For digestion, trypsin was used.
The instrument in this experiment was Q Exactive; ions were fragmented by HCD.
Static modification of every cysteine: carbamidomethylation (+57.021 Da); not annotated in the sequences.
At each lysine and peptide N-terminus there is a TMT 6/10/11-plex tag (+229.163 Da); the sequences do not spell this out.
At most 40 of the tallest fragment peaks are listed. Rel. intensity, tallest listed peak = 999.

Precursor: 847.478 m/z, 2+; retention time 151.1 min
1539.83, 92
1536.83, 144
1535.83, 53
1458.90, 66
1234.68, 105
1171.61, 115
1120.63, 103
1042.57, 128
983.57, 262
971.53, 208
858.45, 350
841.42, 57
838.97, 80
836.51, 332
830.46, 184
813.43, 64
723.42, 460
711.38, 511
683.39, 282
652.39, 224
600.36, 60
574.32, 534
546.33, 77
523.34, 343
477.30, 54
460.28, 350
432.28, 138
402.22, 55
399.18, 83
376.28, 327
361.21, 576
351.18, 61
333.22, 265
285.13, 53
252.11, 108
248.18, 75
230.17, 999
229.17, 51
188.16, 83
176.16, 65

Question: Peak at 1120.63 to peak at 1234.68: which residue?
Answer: A difference of 114.05 is observed; it matches asparagine (N), residue mass 114.04.

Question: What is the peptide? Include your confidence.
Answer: MVNHFIAEFK, 0.99

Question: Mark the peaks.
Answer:
230.17 intact tag
252.11 NH internal
285.13 HF internal
333.22 a1
351.18 VNH internal
361.21 b1
376.28 y1
399.18 NHF internal
432.28 a2
460.28 b2
523.34 y2
546.33 a3
574.32 b3
652.39 y3
683.39 a4
711.38 b4
723.42 y4
830.46 a5
836.51 y5
838.97 p-NH3^2
841.42 b5-NH3
858.45 b5
971.53 b6
983.57 y6
1042.57 b7
1120.63 y7
1171.61 b8
1234.68 y8